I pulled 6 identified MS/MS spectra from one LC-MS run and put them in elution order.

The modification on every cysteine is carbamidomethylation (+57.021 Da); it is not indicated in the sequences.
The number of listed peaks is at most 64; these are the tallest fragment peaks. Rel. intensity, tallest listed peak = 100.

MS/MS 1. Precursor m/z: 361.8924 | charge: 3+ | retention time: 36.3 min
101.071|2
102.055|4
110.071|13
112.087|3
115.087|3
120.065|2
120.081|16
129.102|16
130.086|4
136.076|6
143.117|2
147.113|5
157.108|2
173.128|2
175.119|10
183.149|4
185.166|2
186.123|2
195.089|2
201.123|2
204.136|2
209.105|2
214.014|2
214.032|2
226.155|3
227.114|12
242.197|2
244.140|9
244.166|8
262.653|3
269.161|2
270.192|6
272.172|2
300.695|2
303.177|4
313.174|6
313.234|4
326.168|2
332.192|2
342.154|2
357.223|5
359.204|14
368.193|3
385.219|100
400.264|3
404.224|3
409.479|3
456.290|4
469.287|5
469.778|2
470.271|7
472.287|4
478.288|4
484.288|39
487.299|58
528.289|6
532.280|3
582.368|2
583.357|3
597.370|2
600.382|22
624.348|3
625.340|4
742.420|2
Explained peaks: 147.113 (y1); 244.166 (y2); 400.264 (y3); 487.299 (y4); 600.382 (y5); 300.695 (y5 2+); 270.192 (b2); 385.219 (b3); 484.288 (b4); 597.370 (b5); 469.287 (b8 2+); 129.102 (y1-H2O); 130.086 (y1-NH3); 226.155 (y2-H2O); 470.271 (y4-NH3); 582.368 (y5-H2O); 583.357 (y5-NH3); 368.193 (b3-NH3); 242.197 (a2); 357.223 (a3); 456.290 (a4); 173.128 (int. LS-CO); 201.123 (int. LS); 244.140 (int. SR); 112.087 (immonium R-NH3)
Best candidate: RIDVLSRPK
Estimated confidence: very high
Mods: none
Mass error: -0.6 ppm
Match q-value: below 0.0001

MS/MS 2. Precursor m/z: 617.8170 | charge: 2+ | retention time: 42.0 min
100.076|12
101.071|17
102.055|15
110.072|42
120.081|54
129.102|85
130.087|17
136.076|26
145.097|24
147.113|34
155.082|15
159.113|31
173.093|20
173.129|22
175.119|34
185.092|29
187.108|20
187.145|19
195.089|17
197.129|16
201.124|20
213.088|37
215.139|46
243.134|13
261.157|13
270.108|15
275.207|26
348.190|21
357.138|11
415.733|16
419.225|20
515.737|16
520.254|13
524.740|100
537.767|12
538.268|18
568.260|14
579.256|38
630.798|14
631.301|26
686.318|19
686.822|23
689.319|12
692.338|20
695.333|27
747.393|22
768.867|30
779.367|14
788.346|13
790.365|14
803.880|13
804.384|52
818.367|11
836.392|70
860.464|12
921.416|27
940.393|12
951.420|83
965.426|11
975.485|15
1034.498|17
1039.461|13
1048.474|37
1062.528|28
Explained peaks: 147.113 (y1); 275.207 (y2); 747.393 (y6); 860.464 (y7); 975.485 (y8); 1062.528 (y9); 173.093 (b2); 129.102 (y1-H2O); 130.087 (y1-NH3); 155.082 (b2-H2O); 357.138 (b4-H2O); 145.097 (a2); 102.055 (immonium E)
Best candidate: ATSDLDEIDKK
Estimated confidence: high
Mods: none
Mass error: +8.6 ppm
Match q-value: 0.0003

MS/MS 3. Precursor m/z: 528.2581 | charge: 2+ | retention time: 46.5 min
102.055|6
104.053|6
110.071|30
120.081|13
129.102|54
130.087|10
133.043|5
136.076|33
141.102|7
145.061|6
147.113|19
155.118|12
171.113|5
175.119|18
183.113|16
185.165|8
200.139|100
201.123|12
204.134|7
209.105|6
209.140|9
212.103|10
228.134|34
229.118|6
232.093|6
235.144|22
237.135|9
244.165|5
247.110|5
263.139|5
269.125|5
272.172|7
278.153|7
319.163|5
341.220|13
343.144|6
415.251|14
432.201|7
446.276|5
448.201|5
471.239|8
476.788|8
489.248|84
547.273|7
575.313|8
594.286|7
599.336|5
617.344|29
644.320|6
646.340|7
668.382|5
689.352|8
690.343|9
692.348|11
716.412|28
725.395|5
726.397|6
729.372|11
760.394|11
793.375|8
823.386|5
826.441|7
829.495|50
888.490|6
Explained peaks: 147.113 (y1); 204.134 (y2); 319.163 (y3); 448.201 (y4); 547.273 (y5); 646.340 (y6); 793.375 (y7); 263.139 (b2); 129.102 (y1-H2O); 130.087 (y1-NH3); 729.372 (y7-CH4SO); 235.144 (a2); 102.055 (immonium E); 104.053 (immonium M); 136.076 (immonium Y)
Best candidate: YVM[Oxidation]VVEDGK
Estimated confidence: very high
Mods: oxidation on M3
Mass error: +1.1 ppm
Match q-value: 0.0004

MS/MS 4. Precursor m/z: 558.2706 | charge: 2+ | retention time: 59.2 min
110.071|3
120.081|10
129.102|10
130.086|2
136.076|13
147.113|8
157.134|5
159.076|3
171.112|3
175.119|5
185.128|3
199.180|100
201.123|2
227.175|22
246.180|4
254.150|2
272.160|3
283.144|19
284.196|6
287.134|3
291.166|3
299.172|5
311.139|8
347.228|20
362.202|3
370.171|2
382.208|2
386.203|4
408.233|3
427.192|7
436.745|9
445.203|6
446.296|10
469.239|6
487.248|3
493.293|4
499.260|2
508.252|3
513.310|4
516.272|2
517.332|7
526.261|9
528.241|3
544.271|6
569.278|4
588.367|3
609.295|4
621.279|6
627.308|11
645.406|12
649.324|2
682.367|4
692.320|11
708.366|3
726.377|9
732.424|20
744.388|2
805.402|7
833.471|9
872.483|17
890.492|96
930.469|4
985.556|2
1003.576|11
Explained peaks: 147.113 (y1); 291.166 (y3); 362.202 (y4); 621.279 (y7); 692.320 (y8); 805.402 (y9); 311.139 (b2); 129.102 (y1-H2O); 130.086 (y1-NH3); 283.144 (a2); 120.081 (immonium F); 136.076 (immonium Y)
Best candidate: FYIASGDASGK
Estimated confidence: very high
Mods: none
Mass error: -2.5 ppm
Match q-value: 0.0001
Probably co-isolated: LIGTSGAAVTVK/2 at m/z 558.84, with 227.175 (b2); 246.180 (y2); 284.196 (b3); 347.228 (y3); 446.296 (y4); 517.332 (y5); 588.367 (y6); 732.424 (y8); 833.471 (y9); 890.492 (y10); 1003.576 (y11)

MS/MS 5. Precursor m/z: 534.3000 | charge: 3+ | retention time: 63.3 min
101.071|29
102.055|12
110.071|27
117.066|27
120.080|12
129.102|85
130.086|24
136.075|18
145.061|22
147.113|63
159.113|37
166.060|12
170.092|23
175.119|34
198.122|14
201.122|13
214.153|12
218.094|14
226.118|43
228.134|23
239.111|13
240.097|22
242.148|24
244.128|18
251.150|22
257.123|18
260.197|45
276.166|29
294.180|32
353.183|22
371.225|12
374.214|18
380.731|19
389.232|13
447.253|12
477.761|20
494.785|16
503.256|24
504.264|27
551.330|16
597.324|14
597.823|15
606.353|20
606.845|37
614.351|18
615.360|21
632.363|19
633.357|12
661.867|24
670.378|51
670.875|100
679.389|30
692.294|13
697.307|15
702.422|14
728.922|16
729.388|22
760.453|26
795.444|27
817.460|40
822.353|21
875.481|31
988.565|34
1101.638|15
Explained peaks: 147.113 (y1); 260.197 (y2); 504.264 (y4); 632.363 (y5); 760.453 (y6); 380.731 (y6 2+); 875.481 (y7); 988.565 (y8); 494.785 (y8 2+); 1101.638 (y9); 551.330 (y9 2+); 615.360 (y10 2+); 679.389 (y11 2+); 728.922 (y12 2+); 145.061 (b2); 244.128 (b3); 129.102 (y1-H2O); 130.086 (y1-NH3); 371.225 (y3-H2O); 614.351 (y5-H2O); 606.353 (y10-H2O 2+); 606.845 (y10-NH3 2+); 670.378 (y11-H2O 2+); 670.875 (y11-NH3 2+); 226.118 (b3-H2O); 597.823 (b11-H2O 2+); 117.066 (a2); 214.153 (int. QL-CO); 228.134 (int. VQ); 242.148 (int. QL); 257.123 (int. QQ); 101.071 (immonium Q); 102.055 (immonium E)
Best candidate: GSVQQLLDKKDELK
Estimated confidence: very high
Mods: none
Mass error: -3.1 ppm
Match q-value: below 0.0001

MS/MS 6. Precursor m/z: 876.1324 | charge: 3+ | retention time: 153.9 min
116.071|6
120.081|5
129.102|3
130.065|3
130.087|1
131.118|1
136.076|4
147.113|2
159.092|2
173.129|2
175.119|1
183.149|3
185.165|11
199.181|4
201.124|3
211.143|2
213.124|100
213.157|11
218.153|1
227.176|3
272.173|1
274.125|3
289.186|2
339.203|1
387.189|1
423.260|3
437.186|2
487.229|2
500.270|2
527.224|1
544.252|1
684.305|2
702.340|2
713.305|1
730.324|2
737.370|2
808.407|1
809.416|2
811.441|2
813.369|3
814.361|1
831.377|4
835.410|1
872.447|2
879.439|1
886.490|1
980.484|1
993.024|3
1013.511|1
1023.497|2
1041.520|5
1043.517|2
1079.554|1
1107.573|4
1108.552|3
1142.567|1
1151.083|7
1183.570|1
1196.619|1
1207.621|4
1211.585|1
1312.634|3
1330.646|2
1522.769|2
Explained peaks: 147.113 (y1); 218.153 (y2); 289.186 (y3); 811.441 (y14 2+); 993.024 (y17 2+); 1107.573 (y20 2+); 1151.083 (y21 2+); 1207.621 (y22 2+); 213.157 (b2); 129.102 (y1-H2O); 130.087 (y1-NH3); 201.124 (y2-NH3); 1041.520 (y18-H2O 2+); 1142.567 (y21-NH3 2+); 1196.619 (b22-NH3 2+); 185.165 (a2); 120.081 (immonium F); 136.076 (immonium Y)
Best candidate: LVISGGDSYINSVLRPYVEQFAAK
Estimated confidence: high
Mods: none
Mass error: -1.9 ppm
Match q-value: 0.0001

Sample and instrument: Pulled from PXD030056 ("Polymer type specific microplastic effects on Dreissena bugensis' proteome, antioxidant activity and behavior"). The sample comes from Dreissena rostriformis bugensis. Conditions of this sample: material: digestive gland. The sample was digested using trypsin. The measurements were made on Q Exactive HF-X.